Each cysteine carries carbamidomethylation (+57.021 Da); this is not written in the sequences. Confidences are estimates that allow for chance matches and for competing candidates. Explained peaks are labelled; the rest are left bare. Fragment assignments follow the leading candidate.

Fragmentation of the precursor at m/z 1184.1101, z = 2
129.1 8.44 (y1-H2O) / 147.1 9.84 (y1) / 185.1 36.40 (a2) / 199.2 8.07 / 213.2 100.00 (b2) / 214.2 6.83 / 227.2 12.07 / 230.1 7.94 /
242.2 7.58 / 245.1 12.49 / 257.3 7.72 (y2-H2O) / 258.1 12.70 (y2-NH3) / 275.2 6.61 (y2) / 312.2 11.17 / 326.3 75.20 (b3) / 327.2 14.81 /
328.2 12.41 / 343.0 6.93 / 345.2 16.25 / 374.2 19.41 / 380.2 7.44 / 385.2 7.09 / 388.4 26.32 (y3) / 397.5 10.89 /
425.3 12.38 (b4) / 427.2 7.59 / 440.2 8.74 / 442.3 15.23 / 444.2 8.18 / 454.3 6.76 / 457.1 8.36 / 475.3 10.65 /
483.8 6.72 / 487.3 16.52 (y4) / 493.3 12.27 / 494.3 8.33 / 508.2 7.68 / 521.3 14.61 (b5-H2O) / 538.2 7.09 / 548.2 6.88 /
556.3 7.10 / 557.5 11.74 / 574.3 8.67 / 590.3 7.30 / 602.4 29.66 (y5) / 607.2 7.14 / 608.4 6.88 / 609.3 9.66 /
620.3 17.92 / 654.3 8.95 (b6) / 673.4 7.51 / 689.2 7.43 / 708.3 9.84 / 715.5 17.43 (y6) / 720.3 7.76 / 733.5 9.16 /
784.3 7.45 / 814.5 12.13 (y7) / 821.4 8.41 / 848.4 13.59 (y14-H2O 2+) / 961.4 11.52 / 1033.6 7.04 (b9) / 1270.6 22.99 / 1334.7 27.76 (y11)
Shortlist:
#1 VILVNDDYTPM[Oxidation]EFVIDVLQK	0.99
Molecular formula: C108H171N23O34S; Calculated monoisotopic mass: 2366.2080 Da; Mass error: -1.0 ppm; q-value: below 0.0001; Measured neutral mass: 2366.206 Da

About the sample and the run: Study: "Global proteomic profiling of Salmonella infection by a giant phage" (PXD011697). Species of origin: Salmonella phage SPN3US. Experimental condition: material: cells; medium: M9CA medium with glucose. Enzymatic digestion was performed using trypsin. The instrument in this experiment was Orbitrap Fusion Lumos. Fragment masses are of low resolution, good to about 0.5 m/z.